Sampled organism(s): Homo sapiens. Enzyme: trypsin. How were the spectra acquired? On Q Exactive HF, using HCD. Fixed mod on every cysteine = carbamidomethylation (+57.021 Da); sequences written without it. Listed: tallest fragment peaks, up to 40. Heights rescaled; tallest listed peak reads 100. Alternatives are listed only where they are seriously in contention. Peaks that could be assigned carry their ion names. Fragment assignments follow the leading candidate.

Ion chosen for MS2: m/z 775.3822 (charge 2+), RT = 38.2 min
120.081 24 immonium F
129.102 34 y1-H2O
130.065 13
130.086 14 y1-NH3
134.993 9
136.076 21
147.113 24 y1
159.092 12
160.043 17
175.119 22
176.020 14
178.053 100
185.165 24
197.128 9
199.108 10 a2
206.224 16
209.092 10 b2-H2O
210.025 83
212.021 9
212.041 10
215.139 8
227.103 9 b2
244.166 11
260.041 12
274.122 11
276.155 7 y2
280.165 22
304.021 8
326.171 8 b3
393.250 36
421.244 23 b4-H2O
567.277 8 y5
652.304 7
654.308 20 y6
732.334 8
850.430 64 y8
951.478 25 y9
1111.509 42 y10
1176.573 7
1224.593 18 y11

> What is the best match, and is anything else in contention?
1. EPVICTPVSSGFEK - very high

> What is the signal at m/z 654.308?
m/z 654.308: y6, the last 6 residues (SSGFEK), charge 1+.

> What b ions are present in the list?
b2 and b3.

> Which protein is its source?
Gem-associated protein 5 (GEMIN5, Q8TEQ6), residues 802 to 815.

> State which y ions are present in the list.
y1, y2, y5, y6, y8, y9, y10 and y11.